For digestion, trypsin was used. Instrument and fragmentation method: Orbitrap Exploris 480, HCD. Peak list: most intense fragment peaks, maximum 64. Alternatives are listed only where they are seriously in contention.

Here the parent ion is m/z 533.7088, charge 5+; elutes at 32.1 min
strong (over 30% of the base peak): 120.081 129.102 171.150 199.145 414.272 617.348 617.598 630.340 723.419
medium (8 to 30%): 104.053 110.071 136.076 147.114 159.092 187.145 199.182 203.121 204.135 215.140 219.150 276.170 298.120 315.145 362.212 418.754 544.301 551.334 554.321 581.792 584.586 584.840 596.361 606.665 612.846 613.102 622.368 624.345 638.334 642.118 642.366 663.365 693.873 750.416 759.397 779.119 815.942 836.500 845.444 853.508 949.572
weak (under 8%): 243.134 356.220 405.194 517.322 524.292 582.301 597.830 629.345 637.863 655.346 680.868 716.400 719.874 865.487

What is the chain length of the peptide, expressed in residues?
24 residues in total.

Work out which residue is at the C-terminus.
Lysine (K)

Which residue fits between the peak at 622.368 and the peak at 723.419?
That is a gap of 101.051, so it matches threonine (T) (residue mass 101.048).

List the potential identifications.
VVMSVKEKDSEKILEILTAHPLGK [almost certain, 99%]

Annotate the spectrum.
104.053 → imm M
110.071 → imm H
129.102 → y1-H2O
147.114 → y1
171.150 → a2
199.145 → b2
204.135 → y2
276.170 → y5++
356.220 → int(ILE)
362.212 → y7++
414.272 → y4
418.754 → y8++
551.334 → y5
596.361 → y11++
622.368 → y6
680.868 → b12++
723.419 → y7
779.119 → y21+++
836.500 → y8

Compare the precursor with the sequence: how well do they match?
Calculated m/z: 533.7059; error: +5.4 ppm.